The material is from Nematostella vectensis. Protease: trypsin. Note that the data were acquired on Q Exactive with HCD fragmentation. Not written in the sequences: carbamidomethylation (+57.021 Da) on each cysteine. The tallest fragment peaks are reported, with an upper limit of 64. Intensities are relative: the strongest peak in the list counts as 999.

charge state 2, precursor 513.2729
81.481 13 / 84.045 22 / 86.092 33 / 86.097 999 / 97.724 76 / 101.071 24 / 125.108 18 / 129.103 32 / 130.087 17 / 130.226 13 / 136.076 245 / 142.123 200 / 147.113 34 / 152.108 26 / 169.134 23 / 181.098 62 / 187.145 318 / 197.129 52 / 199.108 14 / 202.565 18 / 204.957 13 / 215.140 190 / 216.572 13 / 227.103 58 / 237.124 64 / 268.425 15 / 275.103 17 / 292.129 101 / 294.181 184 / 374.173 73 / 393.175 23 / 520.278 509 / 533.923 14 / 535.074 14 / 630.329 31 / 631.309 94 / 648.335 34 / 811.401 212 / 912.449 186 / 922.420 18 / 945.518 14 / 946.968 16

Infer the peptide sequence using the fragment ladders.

A neutral mass of 1024.531 Da follows from the precursor at m/z 513.2729 with charge 2+.

Stepping through the y ions from the C-terminus, beginning from water plus a proton (19.018):
y1 147.113: +128.095 = K
y2 294.181: +147.068 = F
y4 520.278: +226.097 = a gap, perhaps E + P
y5 648.335: +128.057 = Q
y6 811.401: +163.066 = Y
y7 912.449: +101.048 = T
Remainder from the last y ion to MH+: 113.09 = L/I

Partial sequence: LTYQ[226.097 Da]FK. L = Leu or Ile.

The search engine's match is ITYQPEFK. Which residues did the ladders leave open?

PE weighs 226.095, for the gap of 226.097.
Whole peptide: calculated 1024.523 Da, measured 1024.531.

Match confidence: near certain, 99%
Assignments: imm(L/I) = 86.097, y4+ = 520.278, a2+ = 187.145, imm(Y) = 136.076, y6+ = 811.401, b2+ = 215.140, y7+ = 912.449, y2+ = 294.181, int(YQ) = 292.129, y5-NH3+ = 631.309, int(PEF) = 374.173, int(PE) = 227.103, b2-H2O+ = 197.129, y1+ = 147.113, y5+ = 648.335, y1-H2O+ = 129.103, y5-H2O+ = 630.329, imm(Q) = 101.071, int(TYQ) = 393.175, imm(E-H2O) = 84.045, y1-NH3+ = 130.087, int(PE-CO) = 199.108